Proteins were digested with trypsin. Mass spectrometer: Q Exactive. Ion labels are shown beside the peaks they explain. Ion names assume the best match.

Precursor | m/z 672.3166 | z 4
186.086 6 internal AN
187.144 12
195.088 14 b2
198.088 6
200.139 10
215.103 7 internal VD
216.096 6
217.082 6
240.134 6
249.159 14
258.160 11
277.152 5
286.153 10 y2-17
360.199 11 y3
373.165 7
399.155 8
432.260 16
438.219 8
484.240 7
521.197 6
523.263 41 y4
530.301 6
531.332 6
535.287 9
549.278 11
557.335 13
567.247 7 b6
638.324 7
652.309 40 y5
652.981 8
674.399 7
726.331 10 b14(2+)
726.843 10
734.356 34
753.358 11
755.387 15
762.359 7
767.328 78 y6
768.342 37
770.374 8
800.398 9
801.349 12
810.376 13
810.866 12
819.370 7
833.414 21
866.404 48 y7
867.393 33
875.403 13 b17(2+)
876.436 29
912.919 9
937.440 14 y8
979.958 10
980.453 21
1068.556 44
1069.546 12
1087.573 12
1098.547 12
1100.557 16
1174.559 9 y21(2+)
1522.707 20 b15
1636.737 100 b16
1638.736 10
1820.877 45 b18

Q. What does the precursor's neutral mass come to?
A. The calculation (m/z − 1.00728) × 4 returns 2685.237 Da.

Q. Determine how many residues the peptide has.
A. Number of residues: 25.

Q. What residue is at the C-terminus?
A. Arginine (R)

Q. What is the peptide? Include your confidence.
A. GHSGVEGNEEADRLANLAVDEYGQR [0.99]